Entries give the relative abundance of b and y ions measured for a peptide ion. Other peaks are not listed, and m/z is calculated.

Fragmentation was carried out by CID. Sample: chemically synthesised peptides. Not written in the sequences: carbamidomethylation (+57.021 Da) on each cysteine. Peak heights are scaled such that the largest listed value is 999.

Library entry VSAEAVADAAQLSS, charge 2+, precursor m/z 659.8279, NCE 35
193.082 (22) y2
258.145 (22) b3
306.166 (65) y3
387.187 (87) b4
434.225 (195) y4
458.225 (195) b5
505.262 (152) y5
557.293 (847) b6
576.299 (174) y6
628.330 (326) b7
691.326 (282) y7
743.357 (239) b8
762.363 (999) y8
814.394 (217) b9
861.431 (195) y9
885.431 (326) b10
932.468 (109) y10
1013.490 (391) b11
1061.511 (43) y11
1126.574 (456) b12
1219.580 (22) y13

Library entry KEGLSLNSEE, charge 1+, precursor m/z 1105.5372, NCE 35
428.250 (80) b4
478.178 (60) y4
515.282 (80) b5
591.262 (60) y5
628.366 (360) b6
678.294 (80) y6
742.409 (340) b7
791.378 (40) y7
829.441 (330) b8
848.400 (180) y8
958.484 (999) b9
977.442 (240) y9

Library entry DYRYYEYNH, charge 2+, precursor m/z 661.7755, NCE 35
270.120 (20) y2
433.183 (50) y3
435.199 (20) b3
522.730 (20) y7++
527.219 (10) b7++
562.226 (30) y4
584.241 (20) b8++
598.262 (30) b4
604.262 (999) y8++
725.289 (20) y5
761.325 (50) b5
888.352 (30) y6
890.368 (140) b6
1053.431 (120) b7
1167.474 (260) b8

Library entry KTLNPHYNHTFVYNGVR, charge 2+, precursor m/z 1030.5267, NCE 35
331.209 (29) y3
445.252 (43) y4
457.277 (86) b4
608.315 (257) y5
685.336 (14) y11++
691.389 (157) b6
707.383 (157) y6
726.873 (29) b12++
753.865 (185) y12++
802.392 (514) y13++
808.404 (43) b13++
854.452 (571) y7
859.413 (185) y14++
865.426 (57) b14++
893.937 (29) b15++
915.955 (400) y15++
943.471 (43) b16++
955.500 (442) y8
966.479 (928) y16++
968.495 (200) b8
1092.558 (285) y9
1105.554 (171) b9
1206.601 (799) y10
1353.670 (71) b11
1369.665 (571) y11
1452.738 (128) b12
1506.724 (128) y12
1603.776 (999) y13
1615.802 (43) b13
1717.819 (43) y14
1729.844 (29) b14
1885.934 (57) b16

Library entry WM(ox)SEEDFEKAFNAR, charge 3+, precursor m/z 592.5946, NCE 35
254.137 (20) y4++
334.122 (60) b2
353.703 (40) y6++
360.199 (30) y3
418.225 (20) y7++
491.759 (150) y8++
507.267 (100) y4
549.272 (110) y9++
550.197 (40) b4
578.305 (140) y5
613.794 (100) y10++
635.258 (20) b10++
678.315 (100) y11++
679.239 (20) b5
706.399 (20) y6
721.831 (999) y12++
765.814 (10) b12++
794.266 (20) b6
795.349 (250) y13++

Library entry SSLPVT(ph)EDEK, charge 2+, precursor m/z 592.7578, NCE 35
175.071 (30) b2
276.155 (90) y2
288.155 (40) b3
385.208 (10) b4
391.182 (40) y3
400.657 (40) y6++
449.184 (440) y7++
484.277 (50) b5
505.726 (669) y8++
520.225 (50) y4
549.242 (50) y9++
701.239 (90) y5
794.333 (10) b7
800.307 (70) y6
897.360 (999) y7
909.360 (60) b8
1010.444 (50) y8
1038.403 (30) b9

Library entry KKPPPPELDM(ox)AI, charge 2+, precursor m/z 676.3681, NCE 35
257.197 (149) b2
350.174 (128) y3
354.250 (64) b3
451.303 (42) b4
465.201 (42) y4
501.785 (64) b9++
548.355 (42) b5
575.302 (276) b10++
610.821 (935) b11++
612.321 (85) y11++
645.408 (64) b6
774.451 (85) b7
804.381 (85) y7
887.535 (85) b8
901.434 (170) y8
998.486 (149) y9
1002.562 (404) b9
1095.539 (999) y10
1223.634 (85) y11